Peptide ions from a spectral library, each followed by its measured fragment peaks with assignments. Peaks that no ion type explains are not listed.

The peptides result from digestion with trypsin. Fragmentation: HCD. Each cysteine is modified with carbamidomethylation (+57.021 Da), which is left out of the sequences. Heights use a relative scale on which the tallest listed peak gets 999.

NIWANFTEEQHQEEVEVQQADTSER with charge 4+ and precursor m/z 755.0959
211.107	89	b2-NH3
228.134	495	b2
229.118	102	int EV
230.129	78	int WA-CO
258.125	126	int WA
372.167	123	int WAN
391.195	128	y3
394.680	93	y7-H2O(2+)
414.214	247	b3
458.710	146	y8-H2O(2+)
485.252	162	b4
492.242	596	y4
607.268	719	y5
678.306	999	y6
746.372	120	b6
788.358	122	y7-H2O
789.343	248	y7-NH3
806.363	899	y7
878.885	71	b14(2+)
917.396	325	y8-NH3
934.422	400	y8
1033.498	153	y9
1162.543	73	y10
Est. probability: 0.99

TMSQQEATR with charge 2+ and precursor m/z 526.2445
74.061	100	a1
84.045	74	imm(E-H2O)
101.071	184	imm(Q)
104.053	68	imm(M)
175.119	218	y1
205.101	810	a2
216.099	84	int SQ
233.095	238	b2
347.206	118	y3
476.246	164	y4
604.304	307	y5
732.362	138	y6
802.371	73	y7-NH3
819.396	999	y7
Est. probability: 0.99

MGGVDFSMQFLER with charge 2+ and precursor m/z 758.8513
120.081	897	imm(F)
129.102	596	int GV-CO
157.098	89	int GV
158.093	81	y1-NH3
161.075	85	a2
175.119	601	y1
189.070	403	b2
214.119	234	int GGV
215.103	118	int VD
235.108	118	int FS
246.091	931	b3
263.103	89	int DF
272.124	169	int GVD
304.163	165	y2
329.148	203	int GGVD
417.246	163	y3
442.170	107	b5-H2O
460.185	134	b5
564.316	257	y4
675.348	83	y5-NH3
692.377	218	y5
823.418	361	y6
910.445	813	y7
1057.514	685	y8
1172.542	999	y9
1271.604	84	y10
1328.615	133	y11
1385.629	152	y12
Est. probability: 0.99

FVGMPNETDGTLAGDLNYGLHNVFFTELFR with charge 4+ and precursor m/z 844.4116
243.135	187	int EL
244.092	177	int NE
247.145	332	b2
304.167	712	b3
341.146	290	int PNE
357.181	107	int LAGD
435.208	117	b4
435.270	199	y3
442.198	122	int PNET
557.222	301	int PNETD
655.348	250	y10(2+)
812.432	413	y6
821.929	141	y13(2+)
878.947	200	y14(2+)
879.448	385	y14(2+)+i
935.488	351	y15(2+)
959.491	799	y7
993.001	229	y16(2+)
1021.507	999	y17(2+)
1048.500	172	y18-NH3(2+)
1057.028	638	y18(2+)
1131.496	439	b11-H2O
1132.481	487	b11-NH3
1149.498	320	b11
1150.500	321	b22-NH3(2+)
1172.614	662	y9
1309.677	536	y10
1479.765	436	y12
Est. probability: 0.99

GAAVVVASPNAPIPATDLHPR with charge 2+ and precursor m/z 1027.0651
175.120	58	y1
199.145	55	int VV
200.103	268	b3
212.104	38	int PN
270.182	63	int AVV
271.177	199	a4
272.172	223	y2
283.141	48	int PNA
299.172	553	b4
370.248	180	a5
380.194	33	int PNAP
398.240	476	b5
409.233	85	y3
493.283	61	int PNAPI
497.311	120	b6
522.318	375	y4
568.350	88	b7
655.380	53	b8
699.880	78	y13(2+)
738.393	44	y6
906.484	390	y8
1116.615	490	y10
1187.658	84	y11
1301.705	82	y12
1381.737	71	y13-NH3
1398.755	999	y13
1485.786	479	y14
1556.825	498	y15
1638.885	53	y16-NH3
1655.896	251	y16
1754.950	93	y17
Est. probability: 0.99